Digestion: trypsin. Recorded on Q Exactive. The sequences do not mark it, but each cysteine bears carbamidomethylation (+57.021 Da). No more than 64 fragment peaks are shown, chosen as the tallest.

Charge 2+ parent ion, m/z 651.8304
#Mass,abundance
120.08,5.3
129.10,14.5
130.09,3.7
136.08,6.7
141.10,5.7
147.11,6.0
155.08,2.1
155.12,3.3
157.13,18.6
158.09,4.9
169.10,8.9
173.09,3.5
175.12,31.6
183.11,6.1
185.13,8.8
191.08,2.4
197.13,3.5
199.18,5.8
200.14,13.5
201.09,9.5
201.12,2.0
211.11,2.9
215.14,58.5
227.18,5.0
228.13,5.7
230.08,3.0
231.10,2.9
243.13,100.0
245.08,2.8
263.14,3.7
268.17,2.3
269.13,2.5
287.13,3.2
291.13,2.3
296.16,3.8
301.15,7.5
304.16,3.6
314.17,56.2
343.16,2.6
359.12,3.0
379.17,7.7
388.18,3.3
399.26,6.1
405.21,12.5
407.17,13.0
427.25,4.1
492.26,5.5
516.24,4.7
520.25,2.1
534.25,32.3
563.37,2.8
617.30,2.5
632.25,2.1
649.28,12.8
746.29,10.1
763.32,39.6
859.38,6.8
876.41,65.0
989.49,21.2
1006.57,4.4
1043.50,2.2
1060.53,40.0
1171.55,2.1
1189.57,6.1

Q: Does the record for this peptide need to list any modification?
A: No modification to report.

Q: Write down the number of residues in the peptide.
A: The peptide is 11 residues long.

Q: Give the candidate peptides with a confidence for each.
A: LEAILNDETER [99%]

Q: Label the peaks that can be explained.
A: 157.13: internal AI-CO, 158.09: y1-NH3, 173.09: internal EA-CO, 175.12: y1, 185.13: internal AI, 199.18: internal IL-CO, 200.14: internal LN-CO, 201.09: internal EA, 215.14: a2, 227.18: internal IL, 228.13: internal LN, 230.08: internal ND, 231.10: internal ET, 243.13: b2, 245.08: internal DE, 287.13: y2-NH3, 296.16: b3-H2O, 304.16: y2, 314.17: b3, 343.16: internal LND, 359.12: internal NDE, 388.18: y3-NH3, 399.26: a4, 405.21: y3, 427.25: b4, 516.24: y4-H2O, 534.25: y4, 632.25: y5-NH3, 649.28: y5, 746.29: y6-NH3, 763.32: y6, 859.38: y7-NH3, 876.41: y7, 989.49: y8, 1043.50: y9-NH3, 1060.53: y9, 1171.55: y10-H2O, 1189.57: y10

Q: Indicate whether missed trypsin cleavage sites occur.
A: No missed sites.

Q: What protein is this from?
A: Rhodanese-like domain protein (TDE_2591, Q73K26), residues 24 to 34.

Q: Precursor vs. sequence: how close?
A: The mass error is 0.0 ppm, as the calculated m/z is 651.8304.

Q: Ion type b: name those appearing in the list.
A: b2, b3 and b4.